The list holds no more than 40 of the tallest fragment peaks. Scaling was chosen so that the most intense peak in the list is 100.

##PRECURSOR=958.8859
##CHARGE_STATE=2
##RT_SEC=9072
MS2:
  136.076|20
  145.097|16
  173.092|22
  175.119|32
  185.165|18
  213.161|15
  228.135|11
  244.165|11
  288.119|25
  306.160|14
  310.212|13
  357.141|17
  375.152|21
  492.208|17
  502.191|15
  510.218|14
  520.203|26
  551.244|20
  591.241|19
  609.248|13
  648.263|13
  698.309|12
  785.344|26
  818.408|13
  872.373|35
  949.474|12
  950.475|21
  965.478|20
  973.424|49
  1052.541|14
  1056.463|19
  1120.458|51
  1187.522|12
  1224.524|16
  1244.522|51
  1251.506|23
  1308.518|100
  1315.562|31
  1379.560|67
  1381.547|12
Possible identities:
1. TADSYAGMM[Oxidation]TSSFNMMR	0.98
Calculated mass: 1915.7573 Da
Stretches of unproven order: T1-A2, N14-M15
Assignments:
175.119 y1
306.160 y2
551.244 y4
698.309 y5
785.344 y6
872.373 y7
973.424 y8
1120.458 y9
1251.506 y10
1308.518 y11
1379.560 y12
173.092 b2
288.119 b3
375.152 b4
609.248 b6
1056.463 y9-64
1244.522 y11-64
1315.562 y12-64
357.141 b4-18
520.203 b5-18
591.241 b6-18
648.263 b7-18
145.097 a2
136.076 imm. Y

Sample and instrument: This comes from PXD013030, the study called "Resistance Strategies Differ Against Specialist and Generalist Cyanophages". The sample: organism: Synechococcus; treatment: cyanophage infection. Cleaved with trypsin. Peptides were fragmented with HCD and the spectra were recorded on Q Exactive.